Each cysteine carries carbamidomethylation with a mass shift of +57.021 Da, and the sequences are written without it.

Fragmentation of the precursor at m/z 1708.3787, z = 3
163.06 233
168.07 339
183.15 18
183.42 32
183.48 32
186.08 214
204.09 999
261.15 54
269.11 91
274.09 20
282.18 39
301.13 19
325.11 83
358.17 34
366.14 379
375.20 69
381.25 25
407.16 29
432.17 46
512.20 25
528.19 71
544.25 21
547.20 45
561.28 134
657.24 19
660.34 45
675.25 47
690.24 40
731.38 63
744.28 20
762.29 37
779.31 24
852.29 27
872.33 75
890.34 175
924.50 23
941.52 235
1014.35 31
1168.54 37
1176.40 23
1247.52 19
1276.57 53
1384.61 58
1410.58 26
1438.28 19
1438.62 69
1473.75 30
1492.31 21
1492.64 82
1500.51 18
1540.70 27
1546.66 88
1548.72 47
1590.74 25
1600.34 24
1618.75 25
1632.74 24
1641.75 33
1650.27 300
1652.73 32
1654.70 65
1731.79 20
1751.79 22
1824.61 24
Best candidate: MHYDQSQPPYYNVTAM(+15.99)NVPIAVWNGGK plus an N-glycan near 2027 Da; its composition is open
How sure: 90%
Precursor neutral mass: 5122.114 Da
Fragment matches:
163.06 233 unknown
168.07 339 ox HexNAc-2H2O
183.15 18 unknown
183.42 32 unknown
183.48 32 unknown
186.08 214 ox HexNAc-H2O
204.09 999 ox HexNAc
261.15 54 y3
269.11 91 b2
274.09 20 unknown
282.18 39 internal PIA
301.13 19 internal HY
325.11 83 unknown
358.17 34 y4-NH3
366.14 379 ox HexHexNAc
375.20 69 y4
381.25 25 internal VPIA
407.16 29 unknown
432.17 46 b3
512.20 25 unknown
528.19 71 ox Hex2HexNAc
544.25 21 y5-NH3
547.20 45 b4
561.28 134 y5
657.24 19 b5-H2O
660.34 45 y6
675.25 47 b5
690.24 40 unknown
731.38 63 y7
744.28 20 b6-H2O
762.29 37 b6
779.31 24 unknown
852.29 27 unknown
872.33 75 b7-H2O
890.34 175 b7
924.50 23 y9-NH3
941.52 235 y9
1014.35 31 unknown
1168.54 37 unknown
1176.40 23 unknown
1247.52 19 b10
1276.57 53 unknown
1384.61 58 unknown
1410.58 26 b11
1438.28 19 unknown
1438.62 69 unknown
1473.75 30 y14
1492.31 21 unknown
1492.64 82 unknown
1500.51 18 unknown
1540.70 27 unknown
1546.66 88 unknown
1548.72 47 Y0²⁺
1590.74 25 unknown
1600.34 24 unknown
1618.75 25 unknown
1632.74 24 unknown
1641.75 33 unknown
1650.27 300 Y1²⁺
1652.73 32 unknown
1654.70 65 unknown
1731.79 20 unknown
1751.79 22 Y2²⁺
1824.61 24 unknown

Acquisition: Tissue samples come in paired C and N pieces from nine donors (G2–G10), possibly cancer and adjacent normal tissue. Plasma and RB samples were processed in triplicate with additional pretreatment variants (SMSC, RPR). Proteins digested either in solution (ISD) or by protein aggregation capture (PAC); optional plasma pretreatments coded SMSC and RPR; LC-MS/MS proteomics. enzyme=trypsin. The technique used to fragment the peptides was HCD.